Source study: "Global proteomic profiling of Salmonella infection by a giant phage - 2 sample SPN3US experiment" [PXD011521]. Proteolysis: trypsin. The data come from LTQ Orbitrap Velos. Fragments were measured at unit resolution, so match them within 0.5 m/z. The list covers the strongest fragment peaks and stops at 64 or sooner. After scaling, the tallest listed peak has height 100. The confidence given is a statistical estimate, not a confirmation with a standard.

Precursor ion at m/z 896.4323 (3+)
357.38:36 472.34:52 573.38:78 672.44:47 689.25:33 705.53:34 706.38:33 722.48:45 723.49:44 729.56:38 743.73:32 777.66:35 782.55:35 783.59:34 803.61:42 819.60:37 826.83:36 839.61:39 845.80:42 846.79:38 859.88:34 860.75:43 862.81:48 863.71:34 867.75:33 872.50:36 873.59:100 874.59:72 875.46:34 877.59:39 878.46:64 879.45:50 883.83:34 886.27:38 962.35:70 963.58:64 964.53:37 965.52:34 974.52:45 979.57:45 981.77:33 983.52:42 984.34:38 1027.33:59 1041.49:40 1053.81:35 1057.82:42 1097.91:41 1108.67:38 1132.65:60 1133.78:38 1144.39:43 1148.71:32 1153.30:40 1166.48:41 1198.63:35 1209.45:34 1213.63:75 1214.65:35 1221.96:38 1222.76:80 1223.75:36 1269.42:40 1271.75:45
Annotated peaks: y3 = 357.38, y4 = 472.34, y5 = 573.38, y6 = 672.44, y7 = 819.60, y8 = 979.57, y19^2 = 1027.33, y21^2 = 1144.39, b23^2 = 1222.76, b21^2 or y9 = 1108.67
First choice: SALQ[Deamidated]YAASVAGLMITTEC[Carbamidomethyl]M[Oxidation]VTDLPK (confidence 0.75)